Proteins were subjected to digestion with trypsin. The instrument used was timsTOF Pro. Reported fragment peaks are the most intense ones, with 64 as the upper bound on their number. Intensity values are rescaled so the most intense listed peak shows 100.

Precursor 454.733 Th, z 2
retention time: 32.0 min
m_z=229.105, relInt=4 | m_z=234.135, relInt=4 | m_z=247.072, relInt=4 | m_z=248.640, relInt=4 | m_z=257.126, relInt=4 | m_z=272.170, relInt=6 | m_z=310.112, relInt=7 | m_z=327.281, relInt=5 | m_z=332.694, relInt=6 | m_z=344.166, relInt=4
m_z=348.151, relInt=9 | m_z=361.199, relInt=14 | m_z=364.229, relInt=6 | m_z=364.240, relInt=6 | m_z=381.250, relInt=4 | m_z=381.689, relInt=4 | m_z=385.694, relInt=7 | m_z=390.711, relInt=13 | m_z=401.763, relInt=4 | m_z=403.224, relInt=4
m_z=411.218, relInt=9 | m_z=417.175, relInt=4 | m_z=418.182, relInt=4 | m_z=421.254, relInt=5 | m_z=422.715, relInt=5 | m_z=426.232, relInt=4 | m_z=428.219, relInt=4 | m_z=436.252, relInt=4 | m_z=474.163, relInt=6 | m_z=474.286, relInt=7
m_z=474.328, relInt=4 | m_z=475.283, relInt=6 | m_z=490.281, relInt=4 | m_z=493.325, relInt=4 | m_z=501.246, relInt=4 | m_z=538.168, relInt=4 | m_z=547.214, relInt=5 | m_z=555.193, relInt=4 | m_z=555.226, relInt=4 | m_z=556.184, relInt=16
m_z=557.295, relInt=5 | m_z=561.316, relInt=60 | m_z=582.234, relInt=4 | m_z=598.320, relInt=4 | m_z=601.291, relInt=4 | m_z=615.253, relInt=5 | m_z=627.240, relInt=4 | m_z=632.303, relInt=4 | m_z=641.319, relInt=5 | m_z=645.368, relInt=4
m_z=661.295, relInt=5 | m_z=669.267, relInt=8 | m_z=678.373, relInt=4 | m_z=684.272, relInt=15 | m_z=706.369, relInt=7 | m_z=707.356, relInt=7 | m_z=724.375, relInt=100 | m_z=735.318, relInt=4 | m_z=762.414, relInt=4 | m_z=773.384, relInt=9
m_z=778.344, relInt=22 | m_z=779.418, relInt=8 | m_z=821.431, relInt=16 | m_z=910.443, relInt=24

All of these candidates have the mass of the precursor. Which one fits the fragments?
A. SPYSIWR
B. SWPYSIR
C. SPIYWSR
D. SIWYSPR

Candidate A. b and y ions matched: 7 for A, 2 for B, 3 for C and 3 for D.

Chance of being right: 99%
Marked peaks: 344.166 = y_2-NH3 | 348.151 = b_3 | 361.199 = y_2 | 411.218 = y_6^2 | 417.175 = b_4-H2O | 474.286 = y_3 | 561.316 = y_4 | 706.369 = y_5-H2O | 707.356 = y_5-NH3 | 724.375 = y_5 | 821.431 = y_6